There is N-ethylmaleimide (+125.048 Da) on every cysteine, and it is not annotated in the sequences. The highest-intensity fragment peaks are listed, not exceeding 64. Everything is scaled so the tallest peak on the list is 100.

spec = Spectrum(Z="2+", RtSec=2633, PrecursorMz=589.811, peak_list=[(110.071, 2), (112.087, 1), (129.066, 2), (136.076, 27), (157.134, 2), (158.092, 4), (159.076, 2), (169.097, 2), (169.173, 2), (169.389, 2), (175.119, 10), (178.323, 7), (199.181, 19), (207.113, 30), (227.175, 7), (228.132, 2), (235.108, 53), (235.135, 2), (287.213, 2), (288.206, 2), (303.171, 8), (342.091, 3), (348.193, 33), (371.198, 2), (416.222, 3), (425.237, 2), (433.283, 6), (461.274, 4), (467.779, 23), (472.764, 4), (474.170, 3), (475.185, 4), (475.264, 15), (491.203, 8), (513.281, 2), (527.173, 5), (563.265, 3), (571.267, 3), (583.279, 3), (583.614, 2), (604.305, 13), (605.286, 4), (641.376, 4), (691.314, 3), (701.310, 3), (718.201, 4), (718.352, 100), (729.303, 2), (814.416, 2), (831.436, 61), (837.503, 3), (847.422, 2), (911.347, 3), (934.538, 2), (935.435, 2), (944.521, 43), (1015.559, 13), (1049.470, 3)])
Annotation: 112.087 = immonium R-NH3, 158.092 = y1-NH3, 159.076 = internal SA, 175.119 = y1, 199.181 = internal II-CO, 207.113 = a2, 227.175 = internal II, 235.108 = b2, 348.193 = b3, 416.222 = y7++, 433.283 = a4, 461.274 = b4, 472.764 = y8++, 718.352 = y6, 814.416 = y7-NH3, 831.436 = y7, 944.521 = y8
Putative peptide: FSIISAEQQR
Conf.: probable, 90%
Modified residues: none | Share of listed intensity explained: 65% | Bond coverage: 4 of 9 | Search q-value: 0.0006 | Order taken from the database: F1-S2, S5-Q9

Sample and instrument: The study's record names Yarrowia lipolytica and Rhodotorula toruloides. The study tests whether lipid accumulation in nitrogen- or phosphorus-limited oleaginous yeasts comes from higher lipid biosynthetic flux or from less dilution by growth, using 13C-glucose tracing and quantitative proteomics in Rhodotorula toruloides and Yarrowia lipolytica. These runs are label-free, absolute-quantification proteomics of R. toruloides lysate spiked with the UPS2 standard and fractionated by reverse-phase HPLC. Experimental condition: strain: IFO0880; material: cells; method: label-free data-dependent acquisition, Orbitrap Fusion Lumos. Digestion: trypsin. Fragmentation was carried out by HCD.